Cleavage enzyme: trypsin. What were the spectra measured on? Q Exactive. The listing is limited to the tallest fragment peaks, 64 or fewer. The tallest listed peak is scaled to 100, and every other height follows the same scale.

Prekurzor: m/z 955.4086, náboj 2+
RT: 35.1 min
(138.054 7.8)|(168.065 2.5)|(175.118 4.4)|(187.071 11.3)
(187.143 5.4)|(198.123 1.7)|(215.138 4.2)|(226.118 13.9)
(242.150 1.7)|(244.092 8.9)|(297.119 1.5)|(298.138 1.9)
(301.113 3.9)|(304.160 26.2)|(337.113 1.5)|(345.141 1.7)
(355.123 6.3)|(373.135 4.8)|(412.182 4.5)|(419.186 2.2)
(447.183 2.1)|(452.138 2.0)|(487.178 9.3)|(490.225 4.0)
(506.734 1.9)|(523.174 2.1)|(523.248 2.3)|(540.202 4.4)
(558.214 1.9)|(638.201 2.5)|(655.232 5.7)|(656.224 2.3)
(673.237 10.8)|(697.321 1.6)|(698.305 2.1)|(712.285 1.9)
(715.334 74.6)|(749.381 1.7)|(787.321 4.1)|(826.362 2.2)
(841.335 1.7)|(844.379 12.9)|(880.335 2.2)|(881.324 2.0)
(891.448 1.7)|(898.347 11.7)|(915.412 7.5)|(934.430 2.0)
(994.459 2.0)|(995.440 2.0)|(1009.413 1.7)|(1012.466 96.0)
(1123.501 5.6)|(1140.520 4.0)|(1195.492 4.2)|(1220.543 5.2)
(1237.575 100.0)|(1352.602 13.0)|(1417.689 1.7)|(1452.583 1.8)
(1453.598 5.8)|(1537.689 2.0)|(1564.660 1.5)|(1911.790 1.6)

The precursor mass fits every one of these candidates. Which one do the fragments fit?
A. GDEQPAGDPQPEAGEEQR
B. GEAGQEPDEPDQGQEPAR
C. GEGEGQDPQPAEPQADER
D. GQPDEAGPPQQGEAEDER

Answer: C
How many b and y ions match? 3 for A, 2 for B, 20 for C and 3 for D.

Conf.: 99%
Peak assignments: y11 = 1237.575 | y9 = 1012.466 | y6 = 715.334 | y2 = 304.160 | PQ internal = 226.118 | y12 = 1352.602 | y7 = 844.379 | b9 = 898.347 | b2 = 187.071 | b7 = 673.237 | b3 = 244.092 | y8 = 915.412 | b4-H2O = 355.123 | b7-H2O = 655.232 | y10-NH3 = 1123.501 | y11-NH3 = 1220.543 | b4 = 373.135 | PQAD internal = 412.182 | y1 = 175.118 | b6-H2O = 540.202 | b12 = 1195.492 | y4 = 490.225 | y10 = 1140.520 | GQD internal = 301.113 | PQPAE internal = 523.248 | y3 = 419.186 | b9-H2O = 880.335 | y7-H2O = 826.362 | y6-NH3 = 698.305 | y9-NH3 = 995.440 | b9-NH3 = 881.324 | y9-H2O = 994.459 | y14 = 1537.689 | PAE internal = 298.138 | y9^2 = 506.734 | b6 = 558.214 | a4 = 345.141 | PQ-CO internal = 198.123 | y6-H2O = 697.321